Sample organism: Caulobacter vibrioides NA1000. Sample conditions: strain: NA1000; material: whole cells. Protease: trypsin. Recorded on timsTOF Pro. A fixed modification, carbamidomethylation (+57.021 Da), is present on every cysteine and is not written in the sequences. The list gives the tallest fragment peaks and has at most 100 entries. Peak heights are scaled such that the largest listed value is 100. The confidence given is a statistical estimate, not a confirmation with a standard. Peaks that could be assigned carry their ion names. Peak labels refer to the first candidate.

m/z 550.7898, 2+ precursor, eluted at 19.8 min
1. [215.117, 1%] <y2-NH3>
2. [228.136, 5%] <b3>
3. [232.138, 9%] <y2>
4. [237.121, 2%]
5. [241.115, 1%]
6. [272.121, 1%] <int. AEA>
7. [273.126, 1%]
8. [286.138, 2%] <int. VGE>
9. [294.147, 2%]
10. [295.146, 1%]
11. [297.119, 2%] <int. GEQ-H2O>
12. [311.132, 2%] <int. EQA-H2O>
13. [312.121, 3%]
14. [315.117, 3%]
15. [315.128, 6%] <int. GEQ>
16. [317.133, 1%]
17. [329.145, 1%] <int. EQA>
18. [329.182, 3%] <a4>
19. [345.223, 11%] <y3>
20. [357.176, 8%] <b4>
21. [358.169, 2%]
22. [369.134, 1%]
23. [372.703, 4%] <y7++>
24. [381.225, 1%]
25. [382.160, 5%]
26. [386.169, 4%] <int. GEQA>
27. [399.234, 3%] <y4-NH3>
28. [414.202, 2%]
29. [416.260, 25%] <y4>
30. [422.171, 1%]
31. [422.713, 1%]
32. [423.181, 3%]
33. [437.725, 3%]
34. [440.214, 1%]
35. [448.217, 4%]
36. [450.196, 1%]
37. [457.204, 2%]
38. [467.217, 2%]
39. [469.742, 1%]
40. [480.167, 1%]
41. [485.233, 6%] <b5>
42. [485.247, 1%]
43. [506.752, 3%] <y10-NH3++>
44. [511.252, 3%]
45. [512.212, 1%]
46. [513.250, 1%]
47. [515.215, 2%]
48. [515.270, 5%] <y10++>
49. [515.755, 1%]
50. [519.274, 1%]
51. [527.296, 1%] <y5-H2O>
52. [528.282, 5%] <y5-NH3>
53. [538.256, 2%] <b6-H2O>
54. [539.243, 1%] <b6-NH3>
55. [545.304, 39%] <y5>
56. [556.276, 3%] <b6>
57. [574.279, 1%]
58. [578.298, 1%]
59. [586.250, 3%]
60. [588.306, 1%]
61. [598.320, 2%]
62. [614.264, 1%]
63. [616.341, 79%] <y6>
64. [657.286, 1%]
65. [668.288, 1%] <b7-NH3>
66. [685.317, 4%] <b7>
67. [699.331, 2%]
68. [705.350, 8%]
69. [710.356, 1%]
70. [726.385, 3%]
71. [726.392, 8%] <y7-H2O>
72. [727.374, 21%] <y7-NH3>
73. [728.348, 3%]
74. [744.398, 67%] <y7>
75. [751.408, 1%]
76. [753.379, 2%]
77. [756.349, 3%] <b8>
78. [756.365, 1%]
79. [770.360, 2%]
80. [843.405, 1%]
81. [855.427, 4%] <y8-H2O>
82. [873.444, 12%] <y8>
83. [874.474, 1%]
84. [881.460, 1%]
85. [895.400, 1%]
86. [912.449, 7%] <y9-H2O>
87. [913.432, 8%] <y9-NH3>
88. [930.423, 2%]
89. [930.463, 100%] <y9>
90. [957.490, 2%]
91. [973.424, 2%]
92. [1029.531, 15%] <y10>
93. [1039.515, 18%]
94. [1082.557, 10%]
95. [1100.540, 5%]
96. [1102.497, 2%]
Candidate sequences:
  AVGEQAEAIGR [0.99]
PTMs: none
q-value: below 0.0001
Source protein: Glyoxalase family protein (CCNA_02101, A0A0H3C868)
Taxon: Caulobacter vibrioides
Order not shown by the fragments: G10-R11